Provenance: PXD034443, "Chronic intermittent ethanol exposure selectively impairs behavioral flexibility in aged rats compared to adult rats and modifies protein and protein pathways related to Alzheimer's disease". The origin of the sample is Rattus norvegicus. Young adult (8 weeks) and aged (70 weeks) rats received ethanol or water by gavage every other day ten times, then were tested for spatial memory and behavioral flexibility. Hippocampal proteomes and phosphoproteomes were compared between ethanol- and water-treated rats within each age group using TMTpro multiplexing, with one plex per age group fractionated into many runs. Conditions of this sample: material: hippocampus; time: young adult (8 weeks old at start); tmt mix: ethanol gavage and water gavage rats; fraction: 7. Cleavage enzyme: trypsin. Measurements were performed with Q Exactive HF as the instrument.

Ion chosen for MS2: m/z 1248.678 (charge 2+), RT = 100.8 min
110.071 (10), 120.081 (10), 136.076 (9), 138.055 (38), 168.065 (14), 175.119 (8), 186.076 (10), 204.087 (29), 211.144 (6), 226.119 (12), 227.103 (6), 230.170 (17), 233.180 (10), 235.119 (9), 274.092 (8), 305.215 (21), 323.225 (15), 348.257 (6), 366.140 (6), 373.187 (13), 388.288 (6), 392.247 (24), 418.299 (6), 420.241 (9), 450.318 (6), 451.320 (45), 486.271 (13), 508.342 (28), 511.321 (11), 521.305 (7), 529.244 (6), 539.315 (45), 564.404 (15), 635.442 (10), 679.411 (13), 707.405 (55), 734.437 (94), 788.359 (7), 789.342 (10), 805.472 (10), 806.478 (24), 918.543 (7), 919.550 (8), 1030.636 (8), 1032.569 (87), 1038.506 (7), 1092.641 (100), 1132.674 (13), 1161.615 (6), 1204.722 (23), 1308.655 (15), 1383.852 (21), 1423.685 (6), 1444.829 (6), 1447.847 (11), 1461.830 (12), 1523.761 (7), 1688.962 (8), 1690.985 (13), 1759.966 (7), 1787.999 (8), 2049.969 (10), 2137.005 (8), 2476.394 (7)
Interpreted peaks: y1 +K[TMTpro] at 451.320; y2 +I at 564.404; y3 +A at 635.442; y7 at 1092.641; y12 at 1690.985; b8-H2O at 788.359; b8-NH3 at 789.342; int. PQF at 373.187; int. PQFI at 486.271; int. PSC[Carbamidomethyl]IA at 529.244; immonium F at 120.081; immonium Y at 136.076; whole tag at 305.215
Possible peptides:
1. LGYAGNTEPQFIIPSC[Carbamidomethyl]IAIK[TMTpro] (strong)
Mods: carbamidomethylation on C16 and a TMTpro tag on K20 | Molecular formula: C108[13C]7H183N25[15N]2O32S | Intensity explained: 25% | Bonds covered: 5 of 19 | Taxon: Rattus norvegicus